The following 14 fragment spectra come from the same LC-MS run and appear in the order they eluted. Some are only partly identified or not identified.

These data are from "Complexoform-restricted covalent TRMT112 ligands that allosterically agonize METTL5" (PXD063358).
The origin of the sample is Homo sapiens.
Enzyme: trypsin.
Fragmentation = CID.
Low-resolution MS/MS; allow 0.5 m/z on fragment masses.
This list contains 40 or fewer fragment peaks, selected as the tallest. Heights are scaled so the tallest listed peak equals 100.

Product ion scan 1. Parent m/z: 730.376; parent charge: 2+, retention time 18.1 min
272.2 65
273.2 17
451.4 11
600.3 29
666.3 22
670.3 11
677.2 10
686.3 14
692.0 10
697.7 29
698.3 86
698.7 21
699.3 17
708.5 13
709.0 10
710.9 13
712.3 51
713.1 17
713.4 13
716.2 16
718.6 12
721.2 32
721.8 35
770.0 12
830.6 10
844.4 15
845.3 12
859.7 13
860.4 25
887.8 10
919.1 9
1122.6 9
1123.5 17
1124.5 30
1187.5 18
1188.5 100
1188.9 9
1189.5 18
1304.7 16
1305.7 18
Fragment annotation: y2+ (272.2) | y6+ (600.3) | b5+ (860.4) | b9+ (1188.5) | y7-NH3+ (712.3) | parent-H2O++ (721.8)
Top candidate: [TMTpro]-NQSPEPSSGPR, 60%
Neutral mass: 1458.737 Da

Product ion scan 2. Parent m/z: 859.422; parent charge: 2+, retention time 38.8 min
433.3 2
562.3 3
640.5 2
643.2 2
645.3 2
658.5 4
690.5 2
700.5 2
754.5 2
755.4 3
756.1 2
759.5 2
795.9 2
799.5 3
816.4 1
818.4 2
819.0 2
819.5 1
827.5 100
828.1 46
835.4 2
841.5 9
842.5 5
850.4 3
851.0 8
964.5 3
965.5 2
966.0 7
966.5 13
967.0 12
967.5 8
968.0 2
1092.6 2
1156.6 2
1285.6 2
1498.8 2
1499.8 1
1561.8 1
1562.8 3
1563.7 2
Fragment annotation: b2+ (562.3) | b5+ (835.4) | b6+ (964.5) | b5-NH3+ (818.4) | parent-H2O++ (850.4) | b6+ M+1 (965.5)
Top candidate: [TMTpro]-QEGSEEGM[Oxidation]YVLR, 90%
Monoisotopic mass: 1716.8313 Da; Backbone bonds with an ion: 3 of 11; Species: Homo sapiens; Neutral mass: 1716.829 Da

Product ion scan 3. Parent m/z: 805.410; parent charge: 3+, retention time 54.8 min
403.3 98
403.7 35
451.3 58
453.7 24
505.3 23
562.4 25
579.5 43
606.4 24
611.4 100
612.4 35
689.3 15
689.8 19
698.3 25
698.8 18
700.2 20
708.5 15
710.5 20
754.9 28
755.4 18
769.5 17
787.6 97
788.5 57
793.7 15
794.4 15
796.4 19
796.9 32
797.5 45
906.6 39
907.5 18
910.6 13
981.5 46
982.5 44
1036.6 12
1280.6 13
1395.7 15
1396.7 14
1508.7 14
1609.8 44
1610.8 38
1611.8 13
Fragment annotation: y1+ (451.3) | y2+ (579.5) | y3+ (708.5) | y4++ (403.3) | y5+ (906.6) | y5++ (453.7) | y9++ (689.8) | b2+ (505.3) | b3+ (606.4) | b7+ (1036.6) | b9+ (1280.6) | b10+ (1395.7) | b10++ (698.3) | b11+ (1508.7) | b11++ (754.9) | b12+ (1609.8) | y2-NH3+ (562.4) | b10-H2O++ (689.3) | y5+ M+1 (907.5) | b10+ M+1 (1396.7) | b12+ M+1 (1610.8)
Top candidate: [TMTpro]-SITSNNDDEDLTPEQK[TMTpro], 99%
Monoisotopic mass: 2413.2106 Da; Backbone bonds with an ion: 10 of 15; Species: Homo sapiens; Neutral mass: 2413.208 Da

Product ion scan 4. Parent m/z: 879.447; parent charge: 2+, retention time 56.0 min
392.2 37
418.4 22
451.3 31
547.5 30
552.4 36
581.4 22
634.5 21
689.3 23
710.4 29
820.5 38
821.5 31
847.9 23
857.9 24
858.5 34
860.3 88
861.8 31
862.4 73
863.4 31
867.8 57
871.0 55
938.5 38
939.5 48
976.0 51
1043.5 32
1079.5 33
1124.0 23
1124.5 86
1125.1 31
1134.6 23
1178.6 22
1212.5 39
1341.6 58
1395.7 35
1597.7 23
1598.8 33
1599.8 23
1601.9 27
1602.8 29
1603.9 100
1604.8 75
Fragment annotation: y5+ (581.4) | y8+ (938.5) | b2+ (547.5) | b5+ (820.5) | b1+ or y4+ (418.4)
Top candidate: [TMTpro]-LEASDEEVYTAAR, 90%
Monoisotopic mass: 1756.8804 Da; Backbone bonds with an ion: 3 of 12; Species: Homo sapiens; Neutral mass: 1756.879 Da

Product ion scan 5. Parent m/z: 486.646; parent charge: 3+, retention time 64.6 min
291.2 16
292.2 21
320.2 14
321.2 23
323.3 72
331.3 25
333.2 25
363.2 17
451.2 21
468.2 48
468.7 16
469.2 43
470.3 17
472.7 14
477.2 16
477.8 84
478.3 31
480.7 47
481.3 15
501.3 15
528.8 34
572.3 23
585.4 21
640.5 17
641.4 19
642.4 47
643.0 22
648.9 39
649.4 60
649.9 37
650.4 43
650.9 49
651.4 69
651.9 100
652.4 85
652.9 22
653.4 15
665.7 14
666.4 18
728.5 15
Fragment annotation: y4+ (501.3) | y5+ (572.3) | y7+ (728.5) | b8++ (528.8) | b9++ (585.4) | b10++ (642.4) | parent-H2O+++ (480.7)
Top candidate: [TMTpro]-RIGVGVAVLNR, 90%
Monoisotopic mass: 1456.9163 Da; Backbone bonds with an ion: 6 of 10; Species: Homo sapiens; Neutral mass: 1456.916 Da

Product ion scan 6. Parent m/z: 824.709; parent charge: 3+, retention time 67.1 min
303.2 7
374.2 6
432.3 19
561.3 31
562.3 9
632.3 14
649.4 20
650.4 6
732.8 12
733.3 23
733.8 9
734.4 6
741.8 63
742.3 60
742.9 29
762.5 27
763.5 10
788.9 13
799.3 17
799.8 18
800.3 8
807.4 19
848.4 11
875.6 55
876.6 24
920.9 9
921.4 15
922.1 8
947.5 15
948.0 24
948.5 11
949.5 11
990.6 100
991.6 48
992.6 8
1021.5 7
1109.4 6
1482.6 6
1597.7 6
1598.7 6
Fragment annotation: y2+ (303.2) | y3+ (432.3) | y4+ (561.3) | y5+ (632.3) | y6+ (733.3) | y7+ (848.4) | y8+ (949.5) | y9+ (1109.4) | y12+ (1482.6) | y12++ (741.8) | y13+ (1597.7) | y13++ (799.3) | y16++ (948.0) | b4+ (649.4) | b5+ (762.5) | b6+ (875.6) | b7+ (990.6) | b14++ (920.9) | y12-H2O++ (732.8) | b15-H2O++ (947.5) | y4+ M+1 (562.3) | b4+ M+1 (650.4) | b5+ M+1 (763.5) | b6+ M+1 (876.6) | y13+ M+1 (1598.7)
Top candidate: [TMTpro]-DASALLDPM[Oxidation]EC[Carbamidomethyl]TDTAEEQR, 99%
Monoisotopic mass: 2471.1117 Da; Backbone bonds with an ion: 13 of 18; Species: Homo sapiens; Neutral mass: 2471.105 Da

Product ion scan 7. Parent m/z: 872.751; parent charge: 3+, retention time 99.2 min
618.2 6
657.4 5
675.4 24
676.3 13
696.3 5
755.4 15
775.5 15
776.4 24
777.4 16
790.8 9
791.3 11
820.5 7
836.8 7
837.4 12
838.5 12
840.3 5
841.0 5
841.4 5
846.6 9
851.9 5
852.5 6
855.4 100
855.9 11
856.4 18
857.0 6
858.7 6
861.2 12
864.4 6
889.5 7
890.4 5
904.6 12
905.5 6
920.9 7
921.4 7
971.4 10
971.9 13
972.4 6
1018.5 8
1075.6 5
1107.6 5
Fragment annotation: y5+ (618.2) | y6+ (675.4) | y7+ (776.4) | y8+ (889.5) | y9+ (1018.5) | b4+ (775.5) | b5+ (904.6) | b7+ (1075.6) | b12++ (864.4) | b13++ (920.9) | b14++ (971.9) | b17++ (1107.6) | y6-H2O+ (657.4) | b12-H2O++ (855.4) | y6+ M+1 (676.3) | y8+ M+1 (890.4) | b5+ M+1 (905.5)
Top candidate: [TMTpro]-LDEIEGNDC[Carbamidomethyl]TFEITGNTVER, 90%
Monoisotopic mass: 2615.2346 Da; Backbone bonds with an ion: 9 of 19; Species: Homo sapiens; Neutral mass: 2615.231 Da

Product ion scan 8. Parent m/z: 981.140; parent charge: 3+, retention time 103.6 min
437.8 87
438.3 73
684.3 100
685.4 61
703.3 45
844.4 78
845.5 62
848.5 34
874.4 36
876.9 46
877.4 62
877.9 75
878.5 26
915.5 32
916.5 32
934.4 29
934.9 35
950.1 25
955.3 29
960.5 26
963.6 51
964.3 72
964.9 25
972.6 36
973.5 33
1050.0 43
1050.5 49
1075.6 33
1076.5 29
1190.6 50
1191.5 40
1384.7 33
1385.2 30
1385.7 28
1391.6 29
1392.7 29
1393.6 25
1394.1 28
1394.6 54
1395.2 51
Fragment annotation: y6+ (684.3) | y7+ (844.4) | y8+ (915.5) | y9+ (972.6) | b13++ (877.4) | b14++ (934.9)
Top candidate: [TMTpro]-LLEDSNM[Oxidation]DTTLEADTGAC[Carbamidomethyl]PEVLAR, 60%
Neutral mass: 2940.398 Da

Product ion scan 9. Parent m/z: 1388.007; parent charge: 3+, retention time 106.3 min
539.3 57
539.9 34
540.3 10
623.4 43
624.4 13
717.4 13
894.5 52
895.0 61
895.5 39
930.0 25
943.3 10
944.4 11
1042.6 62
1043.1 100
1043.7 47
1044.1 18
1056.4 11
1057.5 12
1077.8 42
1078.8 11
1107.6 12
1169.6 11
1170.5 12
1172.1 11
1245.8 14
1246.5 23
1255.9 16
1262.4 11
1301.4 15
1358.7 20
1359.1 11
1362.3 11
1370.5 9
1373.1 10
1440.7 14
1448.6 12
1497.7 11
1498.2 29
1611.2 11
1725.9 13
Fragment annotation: y4+ (1077.8) | y4++ (539.3) | y6+ (1245.8) | y6++ (623.4) | y8++ (717.4) | y11++ (895.0) | y12++ (930.0) | y14++ (1043.1) | y16++ (1172.1) | y21++ (1497.7) | b8+ (943.3) | b9+ (1056.4) | b10+ (1169.6) | y4+ M+1 (1078.8)
Top candidate: [Acetyl]-AEQDVENDLLDYDEEEEPQAPQESTPAPPK[TMTpro]K[TMTpro], 90%
Monoisotopic mass: 4161.0047 Da; Backbone bonds with an ion: 10 of 30; Species: Homo sapiens; Neutral mass: 4160.999 Da

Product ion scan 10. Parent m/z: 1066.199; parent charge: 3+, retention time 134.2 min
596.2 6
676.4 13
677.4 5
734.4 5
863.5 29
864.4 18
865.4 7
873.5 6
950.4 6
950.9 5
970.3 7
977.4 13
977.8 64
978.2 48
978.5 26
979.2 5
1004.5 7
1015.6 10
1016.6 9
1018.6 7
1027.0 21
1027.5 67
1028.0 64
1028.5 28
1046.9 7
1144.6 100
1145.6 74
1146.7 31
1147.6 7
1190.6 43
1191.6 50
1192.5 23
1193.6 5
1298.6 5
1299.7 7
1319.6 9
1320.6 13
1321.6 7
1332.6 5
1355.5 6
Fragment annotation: y10+ (1190.6) | y11+ (1319.6) | y19++ (978.5) | y20++ (1027.5) | b3+ (676.4) | b6+ (1015.6) | b7+ (1144.6) | b9+ (1298.6) | b3+ M+1 (677.4)
Top candidate: [TMTpro]-ELEPELEPGPGPGSALEPGEEFEIVDR, 90%
Monoisotopic mass: 3195.5784 Da; Backbone bonds with an ion: 7 of 26; Species: Homo sapiens; Neutral mass: 3195.575 Da

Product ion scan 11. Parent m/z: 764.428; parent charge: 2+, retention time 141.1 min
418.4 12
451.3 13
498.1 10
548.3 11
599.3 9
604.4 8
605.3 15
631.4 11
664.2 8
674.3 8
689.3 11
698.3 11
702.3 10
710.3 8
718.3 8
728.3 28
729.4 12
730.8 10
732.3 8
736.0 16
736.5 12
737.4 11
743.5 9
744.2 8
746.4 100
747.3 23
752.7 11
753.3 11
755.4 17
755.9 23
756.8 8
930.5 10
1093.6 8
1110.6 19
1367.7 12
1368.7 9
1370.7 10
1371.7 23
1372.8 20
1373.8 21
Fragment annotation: y8+ (1110.6) | b1+ (418.4) | b3+ (604.4) | b5+ (930.5) | b6+ (1093.6) | y5-NH3+ (744.2) | parent-H2O++ (755.4)
Top candidate: [TMTpro]-LVSYYYFLR, 90%
Monoisotopic mass: 1526.8458 Da; Backbone bonds with an ion: 4 of 8; Species: Homo sapiens; Neutral mass: 1526.841 Da

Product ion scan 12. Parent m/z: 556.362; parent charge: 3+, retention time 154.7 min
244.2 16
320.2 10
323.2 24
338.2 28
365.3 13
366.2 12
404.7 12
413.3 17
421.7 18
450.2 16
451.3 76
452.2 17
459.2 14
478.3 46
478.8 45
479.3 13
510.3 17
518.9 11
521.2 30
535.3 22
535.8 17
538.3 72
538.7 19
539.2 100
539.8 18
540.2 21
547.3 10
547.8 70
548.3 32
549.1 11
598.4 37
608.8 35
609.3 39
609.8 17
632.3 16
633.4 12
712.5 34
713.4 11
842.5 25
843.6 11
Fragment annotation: y1+ (451.3) | y2+ (598.4) | y3+ (712.5) | b3+ (632.3) | b4++ (365.3) | b5+ (842.5) | b5++ (421.7) | b6++ (478.3) | b7++ (535.3) | b8++ (609.3) | y1+ M+1 (452.2) | y3+ M+1 (713.4) | b5+ M+1 (843.6)
Top candidate: [TMTpro]-TILPLINFK[TMTpro], 99%
Monoisotopic mass: 1666.0679 Da; Backbone bonds with an ion: 6 of 8; Species: Homo sapiens; Neutral mass: 1666.064 Da

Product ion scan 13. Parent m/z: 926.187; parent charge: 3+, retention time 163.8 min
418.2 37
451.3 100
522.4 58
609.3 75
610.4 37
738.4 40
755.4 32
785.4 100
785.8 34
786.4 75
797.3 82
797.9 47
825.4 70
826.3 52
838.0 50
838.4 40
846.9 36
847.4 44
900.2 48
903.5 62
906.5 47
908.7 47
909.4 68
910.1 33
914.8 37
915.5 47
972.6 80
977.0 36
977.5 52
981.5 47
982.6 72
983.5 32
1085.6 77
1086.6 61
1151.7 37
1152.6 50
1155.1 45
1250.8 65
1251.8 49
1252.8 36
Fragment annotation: y1+ (451.3) | y2+ (522.4) | y3+ (609.3) | y4+ (738.4) | y5+ (825.4) | y6+ (972.6) | y7+ (1085.6) | b1+ (418.2) | b4+ (785.4) | b6+ (981.5) | b8+ (1151.7) | b9+ (1250.8) | b13++ (797.3) | b15++ (903.5) | y3+ M+1 (610.4) | y7+ M+1 (1086.6) | b9+ M+1 (1251.8)
Top candidate: [TMTpro]-IFGYPVGIVGNNGVLFSESAK[TMTpro], 99%
Monoisotopic mass: 2775.5456 Da; Backbone bonds with an ion: 13 of 20; Species: Homo sapiens; Neutral mass: 2775.539 Da

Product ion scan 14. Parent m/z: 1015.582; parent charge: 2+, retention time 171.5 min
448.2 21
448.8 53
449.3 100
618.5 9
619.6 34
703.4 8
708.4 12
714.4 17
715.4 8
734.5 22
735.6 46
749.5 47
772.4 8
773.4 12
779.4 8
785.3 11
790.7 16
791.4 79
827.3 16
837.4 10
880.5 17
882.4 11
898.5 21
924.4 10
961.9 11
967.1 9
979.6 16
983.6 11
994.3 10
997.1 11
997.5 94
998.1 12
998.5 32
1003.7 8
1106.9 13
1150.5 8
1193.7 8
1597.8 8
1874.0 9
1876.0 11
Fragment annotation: y4+ (708.4) | y5+ (779.4) | y6+ (880.5) | y8+ (1106.9) | y9+ (1193.7) | y12+ (1597.8) | b4+ (837.4) | b5+ (924.4) | b7+ (1150.5)
Top candidate: [TMTpro]-QSMWSLLTALSGK[TMTpro], 90%
Monoisotopic mass: 2029.1527 Da; Backbone bonds with an ion: 6 of 12; Species: Homo sapiens; Neutral mass: 2029.149 Da